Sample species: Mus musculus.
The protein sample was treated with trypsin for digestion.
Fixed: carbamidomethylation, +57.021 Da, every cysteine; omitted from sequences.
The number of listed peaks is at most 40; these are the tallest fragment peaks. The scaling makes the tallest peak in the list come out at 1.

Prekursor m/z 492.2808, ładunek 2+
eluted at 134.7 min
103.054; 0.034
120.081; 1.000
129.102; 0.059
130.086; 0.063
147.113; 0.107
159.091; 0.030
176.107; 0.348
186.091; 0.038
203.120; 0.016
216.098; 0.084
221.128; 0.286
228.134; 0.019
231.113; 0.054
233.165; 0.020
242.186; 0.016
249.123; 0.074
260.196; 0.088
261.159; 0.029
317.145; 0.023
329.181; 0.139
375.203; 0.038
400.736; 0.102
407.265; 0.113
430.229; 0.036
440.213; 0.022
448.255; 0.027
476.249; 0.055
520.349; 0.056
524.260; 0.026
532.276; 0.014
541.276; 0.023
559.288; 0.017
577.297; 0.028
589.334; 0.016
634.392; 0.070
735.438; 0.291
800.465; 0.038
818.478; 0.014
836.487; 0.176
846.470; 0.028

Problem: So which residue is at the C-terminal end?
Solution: Lysine, i.e. K.

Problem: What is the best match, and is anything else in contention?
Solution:
* FTTNLFLK [almost certain]

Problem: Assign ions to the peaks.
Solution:
120.08  F immonium
735.44  y6
221.13  a2
836.49  y7
329.18  internal-TNL
407.27  y3
147.11  y1
260.20  y2
216.10  internal-TN
249.12  b2
634.39  y5
130.09  y1-NH3
129.10  y1-H2O
520.35  y4
476.25  internal-TNLF
231.11  b2-H2O
375.20  internal-NLF
430.23  internal-TTNL
261.16  internal-LF
577.30  b5
317.15  internal-TTN
233.17  internal-LF-CO
228.13  internal-NL
559.29  b5-H2O
242.19  y2-H2O
818.48  y7-H2O

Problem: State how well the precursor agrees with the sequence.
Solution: Referenced to the computed m/z of 492.2817, the error is -1.7 ppm.

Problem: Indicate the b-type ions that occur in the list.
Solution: b2 and b5.

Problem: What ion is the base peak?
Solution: The signal at m/z 120.081 corresponds to F immonium, namely the immonium ion of phenylalanine.

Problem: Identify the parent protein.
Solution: Uroplakin-1b (Upk1b, Q9Z2C6), residues 116 to 123.